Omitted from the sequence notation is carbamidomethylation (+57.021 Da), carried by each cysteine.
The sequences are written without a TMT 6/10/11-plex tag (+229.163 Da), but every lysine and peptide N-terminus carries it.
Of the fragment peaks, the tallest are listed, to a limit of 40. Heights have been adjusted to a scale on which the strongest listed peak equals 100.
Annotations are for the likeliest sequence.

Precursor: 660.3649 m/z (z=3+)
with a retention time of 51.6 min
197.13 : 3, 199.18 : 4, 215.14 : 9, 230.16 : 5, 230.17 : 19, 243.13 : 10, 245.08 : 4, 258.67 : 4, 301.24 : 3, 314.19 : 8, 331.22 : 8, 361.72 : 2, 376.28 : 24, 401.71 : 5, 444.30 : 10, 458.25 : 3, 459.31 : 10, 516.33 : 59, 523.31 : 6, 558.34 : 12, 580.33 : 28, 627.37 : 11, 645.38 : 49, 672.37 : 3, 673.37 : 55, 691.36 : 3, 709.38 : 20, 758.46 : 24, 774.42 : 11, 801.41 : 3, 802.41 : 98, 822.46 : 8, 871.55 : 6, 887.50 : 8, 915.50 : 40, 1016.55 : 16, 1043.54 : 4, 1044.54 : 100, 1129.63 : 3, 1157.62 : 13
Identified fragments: 376.28 = y1, 523.31 = y2, 580.33 = y3, 709.38 = y4, 822.46 = y5, 331.22 = b1, 444.30 = b2, 558.34 = b3, 673.37 = b4, 802.41 = b5, 915.50 = b6, 1044.54 = b7, 1157.62 = b8, 459.31 = y2-CH4SO, 516.33 = y3-CH4SO, 691.36 = y4-H2O, 758.46 = y5-CH4SO, 871.55 = y6-CH4SO, 645.38 = a4, 774.42 = a5, 887.50 = a6, 1016.55 = a7, 1129.63 = a8, 215.14 = int(EL-CO), 243.13 = int(EL), 245.08 = int(DE), 230.17 = cleaved tag
Likeliest peptide: TLNDELEIIEGM(+15.99)K - 99%
Mods: oxidation on M12
Theoretical neutral mass: 1978.0698 Da
Precursor mass error: +1.5 ppm
Share of listed intensity explained: 92%
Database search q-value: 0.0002
Source protein: 60 kDa heat shock protein, mitochondrial (Hspd1, P63039)
Residues: 206-218
Precursor neutral mass: 1978.073 Da
Residues the ladder does not order: none

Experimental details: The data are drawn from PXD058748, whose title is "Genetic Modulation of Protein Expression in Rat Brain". Taxon: Rattus norvegicus. Conditions of this sample: material: whole brain. The digest was prepared with trypsin. Recorded with HCD fragmentation (instrument: Orbitrap Fusion).